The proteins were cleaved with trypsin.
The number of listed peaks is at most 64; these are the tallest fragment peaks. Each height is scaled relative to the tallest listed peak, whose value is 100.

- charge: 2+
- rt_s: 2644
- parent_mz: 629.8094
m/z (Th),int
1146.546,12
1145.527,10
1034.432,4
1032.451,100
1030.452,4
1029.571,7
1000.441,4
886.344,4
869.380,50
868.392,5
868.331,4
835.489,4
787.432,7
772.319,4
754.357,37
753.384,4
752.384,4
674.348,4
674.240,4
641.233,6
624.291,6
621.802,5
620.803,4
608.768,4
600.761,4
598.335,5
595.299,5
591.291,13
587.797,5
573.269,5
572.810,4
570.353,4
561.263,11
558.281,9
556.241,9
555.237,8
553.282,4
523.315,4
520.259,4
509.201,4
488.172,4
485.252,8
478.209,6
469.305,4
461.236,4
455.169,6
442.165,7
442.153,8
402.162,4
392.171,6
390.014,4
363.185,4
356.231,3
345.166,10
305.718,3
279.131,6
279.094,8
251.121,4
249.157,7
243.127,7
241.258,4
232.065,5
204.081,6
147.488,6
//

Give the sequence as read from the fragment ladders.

The precursor's neutral mass is 1257.604 Da, given m/z 629.8094 and charge 2+.

y series, reading in from the C-terminus, initial value water plus a proton (19.018):
y? 363.185: +344.167 = an unassigned stretch
y? 478.209: +115.024 = D
y? 591.291: +113.082 = L/I
y? 754.357: +163.066 = Y
y? 869.380: +115.023 = D
y? 1032.451: +163.071 = Y
y? 1145.527: +113.076 = L/I
Gap between the last y ion and the whole peptide (MH+): 113.08 = L/I

Result: LLYDYLD[344.167], incomplete where a mass is shown. Each L may be isoleucine.

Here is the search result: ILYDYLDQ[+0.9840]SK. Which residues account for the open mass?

344.167: Q[+0.9840]SK, 344.170 by calculation
The peptide's calculated mass is 1257.613 Da.

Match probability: 0.95
Marked peaks: y3 +Q[+0.9840]SK = 363.185, y4 +D = 478.209, y5 +L = 591.291, y6 +Y = 754.357, y7 +D = 869.380, y8 +Y = 1032.451, y9 +L = 1145.527, y9^2+ = 573.269, precursor-H2O^2+ = 620.803, int. YD = 279.094, int. LYDY = 555.237